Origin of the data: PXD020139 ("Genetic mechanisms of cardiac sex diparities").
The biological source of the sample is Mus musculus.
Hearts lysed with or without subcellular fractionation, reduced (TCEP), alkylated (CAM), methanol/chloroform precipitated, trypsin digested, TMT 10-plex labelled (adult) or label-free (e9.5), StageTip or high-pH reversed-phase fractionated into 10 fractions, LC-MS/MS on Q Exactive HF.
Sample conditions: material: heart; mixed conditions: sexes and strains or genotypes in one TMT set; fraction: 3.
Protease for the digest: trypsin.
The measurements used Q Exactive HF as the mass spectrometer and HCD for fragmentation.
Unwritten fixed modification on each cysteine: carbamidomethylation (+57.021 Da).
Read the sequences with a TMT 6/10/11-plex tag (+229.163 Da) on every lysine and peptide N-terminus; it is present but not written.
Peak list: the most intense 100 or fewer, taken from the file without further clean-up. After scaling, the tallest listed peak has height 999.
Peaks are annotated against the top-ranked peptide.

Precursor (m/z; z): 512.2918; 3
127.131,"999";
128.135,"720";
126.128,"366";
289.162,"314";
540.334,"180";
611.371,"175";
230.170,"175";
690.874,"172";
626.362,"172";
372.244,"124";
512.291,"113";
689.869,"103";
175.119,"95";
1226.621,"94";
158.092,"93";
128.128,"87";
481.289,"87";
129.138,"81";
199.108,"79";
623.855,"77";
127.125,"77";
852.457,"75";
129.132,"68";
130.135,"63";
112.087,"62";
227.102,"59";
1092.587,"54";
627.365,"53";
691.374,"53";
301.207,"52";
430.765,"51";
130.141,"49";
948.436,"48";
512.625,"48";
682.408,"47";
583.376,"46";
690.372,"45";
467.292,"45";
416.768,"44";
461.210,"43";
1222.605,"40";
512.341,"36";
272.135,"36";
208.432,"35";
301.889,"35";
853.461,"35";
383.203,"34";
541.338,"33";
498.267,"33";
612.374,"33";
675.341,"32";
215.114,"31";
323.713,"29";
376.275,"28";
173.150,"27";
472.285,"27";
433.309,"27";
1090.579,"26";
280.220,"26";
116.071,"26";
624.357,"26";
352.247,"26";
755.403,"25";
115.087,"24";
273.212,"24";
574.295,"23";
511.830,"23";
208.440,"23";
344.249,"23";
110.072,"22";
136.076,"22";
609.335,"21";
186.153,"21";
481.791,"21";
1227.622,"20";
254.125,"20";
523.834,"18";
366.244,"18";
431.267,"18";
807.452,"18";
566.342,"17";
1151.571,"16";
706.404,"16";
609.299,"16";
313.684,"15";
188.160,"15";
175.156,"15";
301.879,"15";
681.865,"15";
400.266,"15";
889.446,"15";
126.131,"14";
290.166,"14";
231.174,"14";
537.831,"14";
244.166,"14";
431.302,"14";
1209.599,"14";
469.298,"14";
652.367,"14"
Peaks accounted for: 175.119 y(1) +R | 289.162 y(3) +GG | 461.210 y(5) +GD | 574.295 y(6) +L | 675.341 y(7) +T | 948.436 y(10) +GSE | 366.244 b(3)(2+) +KGS | 430.765 b(4)(2+) +E | 481.289 b(5)(2+) +T | 537.831 b(6)(2+) +L | 566.342 b(7)(2+) +G | 623.855 b(8)(2+) +D | 652.367 b(9)(2+) +G | 158.092 y(1)-17 | 215.114 y(2)-17 | 272.135 y(3)-17 | 472.285 b(5)-18(2+) | 512.291 precursor(3+) | 112.087 immonium R-17 | 230.170 tag ion | 126.128 reporter ion | 126.131 reporter ion | 127.125 reporter ion | 127.131 reporter ion | 128.128 reporter ion | 128.135 reporter ion | 129.132 reporter ion | 129.138 reporter ion | 130.135 reporter ion | 130.141 reporter ion | 231.174 tag ion M+1 | 290.166 y(3) M+1 | 431.267 b(4)(2+) M+1 | 481.791 b(5)(2+) M+1 | 512.625 precursor(3+) M+1 | 624.357 b(8)(2+) M+1
Possible identities: {"KGSETLGDGGR": 0.99}
PTMs: only the fixed ones
Precursor error: +1.2 ppm
Share of listed intensity explained: 60%
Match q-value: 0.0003
Protein match: Obscurin (Obscn, A2AAJ9)
Order taken from the database: G2-S3